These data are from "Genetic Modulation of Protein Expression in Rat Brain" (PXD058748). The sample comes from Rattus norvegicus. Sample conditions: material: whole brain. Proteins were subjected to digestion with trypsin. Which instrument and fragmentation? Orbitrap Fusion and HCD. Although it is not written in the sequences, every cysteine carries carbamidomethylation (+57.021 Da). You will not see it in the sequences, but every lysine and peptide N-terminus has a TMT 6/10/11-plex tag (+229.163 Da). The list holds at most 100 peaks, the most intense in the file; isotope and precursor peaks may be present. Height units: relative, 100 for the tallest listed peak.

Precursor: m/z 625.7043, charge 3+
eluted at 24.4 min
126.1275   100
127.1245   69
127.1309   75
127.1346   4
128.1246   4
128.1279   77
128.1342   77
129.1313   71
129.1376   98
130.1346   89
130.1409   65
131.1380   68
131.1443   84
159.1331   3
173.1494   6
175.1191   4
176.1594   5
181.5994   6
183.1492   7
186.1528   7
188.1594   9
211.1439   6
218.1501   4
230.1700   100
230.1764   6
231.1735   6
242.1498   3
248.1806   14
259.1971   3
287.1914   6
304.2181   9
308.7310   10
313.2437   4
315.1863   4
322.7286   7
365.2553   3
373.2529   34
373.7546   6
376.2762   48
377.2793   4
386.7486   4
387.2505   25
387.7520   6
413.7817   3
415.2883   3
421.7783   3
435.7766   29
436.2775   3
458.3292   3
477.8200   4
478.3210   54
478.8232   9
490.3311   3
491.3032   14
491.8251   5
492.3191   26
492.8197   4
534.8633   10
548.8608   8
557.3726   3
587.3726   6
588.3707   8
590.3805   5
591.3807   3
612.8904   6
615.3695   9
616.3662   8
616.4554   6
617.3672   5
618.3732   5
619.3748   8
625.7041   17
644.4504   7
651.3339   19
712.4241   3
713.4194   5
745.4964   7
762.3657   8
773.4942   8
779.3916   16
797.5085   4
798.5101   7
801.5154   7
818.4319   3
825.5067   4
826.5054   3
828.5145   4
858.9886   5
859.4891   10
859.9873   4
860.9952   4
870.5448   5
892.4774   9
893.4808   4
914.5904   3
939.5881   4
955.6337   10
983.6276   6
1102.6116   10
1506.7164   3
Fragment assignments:
- 126.1275: reporter ion
- 127.1245: reporter ion
- 127.1309: reporter ion
- 127.1346: reporter ion
- 128.1246: reporter ion
- 128.1279: reporter ion
- 128.1342: reporter ion
- 129.1313: reporter ion
- 129.1376: reporter ion
- 130.1346: reporter ion
- 130.1409: reporter ion
- 131.1380: reporter ion
- 131.1443: reporter ion
- 230.1700: whole tag
- 231.1735: whole tag M+1
- 259.1971: a1
- 287.1914: b1
- 322.7286: b2^2
- 376.2762: y1
- 377.2793: y1 M+1
- 387.2505: b3^2
- 387.7520: b3^2 M+1
- 435.7766: b4^2
- 436.2775: b4^2 M+1
- 491.3032: y2
- 492.3191: b5^2
- 492.8197: b5^2 M+1
- 548.8608: b6^2
- 612.8904: b7^2
- 616.4554: a2
- 625.7041: prec^3
- 644.4504: b2
- 651.3339: y3
- 745.4964: a3
- 762.3657: y4-NH3
- 773.4942: b3
- 779.3916: y4
- 870.5448: b4
- 892.4774: y5
- 893.4808: y5 M+1
- 955.6337: a5
- 983.6276: b5
- 1102.6116: y7
Candidate: GKEPLLQCDK (firm)
Chemical formula: C74[13C]12H146N17[15N]3O23S | Calculated mass: 1874.0904 Da | Error: +0.4 ppm | Explained intensity: 77% | Bonds covered: 9 of 9 | Species: Rattus norvegicus | Order taken from the database: none